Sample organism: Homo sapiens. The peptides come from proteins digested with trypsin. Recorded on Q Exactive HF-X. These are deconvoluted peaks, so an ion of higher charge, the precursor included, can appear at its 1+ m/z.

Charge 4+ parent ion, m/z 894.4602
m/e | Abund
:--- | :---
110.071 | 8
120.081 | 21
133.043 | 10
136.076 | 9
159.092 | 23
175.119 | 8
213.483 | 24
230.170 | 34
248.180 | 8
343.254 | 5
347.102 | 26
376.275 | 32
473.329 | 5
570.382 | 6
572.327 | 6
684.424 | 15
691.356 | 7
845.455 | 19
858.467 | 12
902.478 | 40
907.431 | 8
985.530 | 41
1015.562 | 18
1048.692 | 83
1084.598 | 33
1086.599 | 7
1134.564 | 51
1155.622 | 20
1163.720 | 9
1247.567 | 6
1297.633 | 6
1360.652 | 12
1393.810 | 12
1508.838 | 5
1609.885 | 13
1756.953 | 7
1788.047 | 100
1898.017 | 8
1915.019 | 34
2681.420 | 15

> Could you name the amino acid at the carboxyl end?
Lysine (K).

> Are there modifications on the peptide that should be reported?
Yes. Present: a TMT 6/10/11-plex tag on the N-terminus, carbamidomethylation on C8, a TMT 6/10/11-plex tag on K23 and a TMT 6/10/11-plex tag on K25.

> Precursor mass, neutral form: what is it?
That works out to 3573.812 Da: (m/z − 1.00728) × 4.

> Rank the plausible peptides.
[TMT6plex]-LLNNWDVC[Carbamidomethyl]ADMVGTFTDTEDPAK[TMT6plex]FK[TMT6plex]
Match probability: 0.99

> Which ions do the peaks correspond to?
y5 (1048.69), b6 (985.53), tag ion (230.17), y13 (1915.02), b7 (1084.60), y1 (376.28), C[Carbamidomethyl]AD internal (347.10), imm. W (159.09), imm. F (120.08), b4 (684.42), y10 (1609.89), y8 (1393.81), imm. C(cam) (133.04), y6 (1163.72), y11 (1756.95), b3 (570.38), b1 (343.25), y9 (1508.84)

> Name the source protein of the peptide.
Retinol-binding protein 4 (RBP4, P02753), residues 81 to 105.

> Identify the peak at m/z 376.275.
m/z 376.275 is y1: the last residue (K), charge 1+.